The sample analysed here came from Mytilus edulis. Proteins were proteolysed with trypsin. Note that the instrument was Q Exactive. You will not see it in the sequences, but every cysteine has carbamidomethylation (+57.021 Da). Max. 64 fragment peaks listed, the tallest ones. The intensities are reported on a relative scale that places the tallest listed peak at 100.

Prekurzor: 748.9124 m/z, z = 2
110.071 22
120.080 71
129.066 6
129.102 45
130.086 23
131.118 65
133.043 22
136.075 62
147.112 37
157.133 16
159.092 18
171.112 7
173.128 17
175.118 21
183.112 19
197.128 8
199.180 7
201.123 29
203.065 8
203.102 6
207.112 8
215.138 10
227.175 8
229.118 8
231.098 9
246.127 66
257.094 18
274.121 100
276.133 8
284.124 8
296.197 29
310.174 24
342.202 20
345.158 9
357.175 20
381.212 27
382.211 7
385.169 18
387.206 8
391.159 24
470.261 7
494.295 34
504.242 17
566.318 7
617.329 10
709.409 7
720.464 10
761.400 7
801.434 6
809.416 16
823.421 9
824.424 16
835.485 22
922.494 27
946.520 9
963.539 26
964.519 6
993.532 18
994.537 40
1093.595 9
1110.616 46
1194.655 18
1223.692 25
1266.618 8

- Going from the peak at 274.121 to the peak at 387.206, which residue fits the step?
  The peaks are 113.085 apart, matching leucine or isoleucine (L/I) with residue mass 113.084.

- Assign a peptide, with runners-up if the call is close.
  LCLFQDLLLAYK
Probability: 0.99

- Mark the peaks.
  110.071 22 unknown
120.080 71 imm(F)
129.066 6 unknown
129.102 45 y1-H2O
130.086 23 y1-NH3
131.118 65 unknown
133.043 22 imm(C(cam))
136.075 62 imm(Y)
147.112 37 y1
157.133 16 unknown
159.092 18 unknown
171.112 7 unknown
173.128 17 unknown
175.118 21 unknown
183.112 19 unknown
197.128 8 unknown
199.180 7 int. LL-CO
201.123 29 int. DL-CO
203.065 8 unknown
203.102 6 unknown
207.112 8 unknown
215.138 10 unknown
227.175 8 int. LL
229.118 8 int. DL
231.098 9 unknown
246.127 66 a2
257.094 18 unknown
274.121 100 b2
276.133 8 int. FQ
284.124 8 unknown
296.197 29 unknown
310.174 24 y2
342.202 20 int. DLL
345.158 9 unknown
357.175 20 int. QDL
381.212 27 y3
382.211 7 unknown
385.169 18 unknown
387.206 8 b3
391.159 24 int. FQD
470.261 7 int. QDLL
494.295 34 y4
504.242 17 int. LFQD
566.318 7 unknown
617.329 10 unknown
709.409 7 unknown
720.464 10 y6
761.400 7 unknown
801.434 6 unknown
809.416 16 unknown
823.421 9 unknown
824.424 16 unknown
835.485 22 y7
922.494 27 unknown
946.520 9 y8-NH3
963.539 26 y8
964.519 6 unknown
993.532 18 unknown
994.537 40 unknown
1093.595 9 y9-NH3
1110.616 46 y9
1194.655 18 unknown
1223.692 25 y10
1266.618 8 unknown

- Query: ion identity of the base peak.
  Peak m/z 274.121 -> b2: the first 2 residues (LC), charge 1+.